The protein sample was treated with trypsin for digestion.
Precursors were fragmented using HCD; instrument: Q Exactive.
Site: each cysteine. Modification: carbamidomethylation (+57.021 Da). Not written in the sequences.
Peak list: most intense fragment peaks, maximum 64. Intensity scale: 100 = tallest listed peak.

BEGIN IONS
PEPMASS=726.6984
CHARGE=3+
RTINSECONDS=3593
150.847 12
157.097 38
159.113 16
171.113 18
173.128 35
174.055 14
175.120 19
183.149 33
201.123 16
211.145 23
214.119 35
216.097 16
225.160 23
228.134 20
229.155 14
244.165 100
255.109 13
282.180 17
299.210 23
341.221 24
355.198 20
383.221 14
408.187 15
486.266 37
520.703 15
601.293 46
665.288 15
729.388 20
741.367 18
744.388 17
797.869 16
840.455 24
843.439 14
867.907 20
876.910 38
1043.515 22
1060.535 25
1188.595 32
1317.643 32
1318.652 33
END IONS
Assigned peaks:
m/z 244.165: y(2)
m/z 486.266: y(4)
m/z 601.293: y(5)
m/z 729.388: y(6)
m/z 1060.535: y(8)
m/z 1188.595: y(9)
m/z 1317.643: y(10)
m/z 797.869: y(12)++
m/z 876.910: y(14)++
m/z 157.097: b(2)
m/z 355.198: y(3)-NH3
m/z 1043.515: y(8)-NH3
m/z 867.907: y(14)-H2O++
m/z 843.439: b(9)-H2O
m/z 171.113: int GL
m/z 214.119: int GVG
m/z 216.097: int TN
m/z 228.134: int GLG
m/z 1318.652: y(10) 13C
Candidate sequences: {"VGVGLGTNYEQW(diox)LKDNQPK": 0.90}
PTMs: dioxidation on W12 | Formula: C96H148N26O32 | Calculated monoisotopic mass: 2177.0753 Da | Explained intensity: 59% | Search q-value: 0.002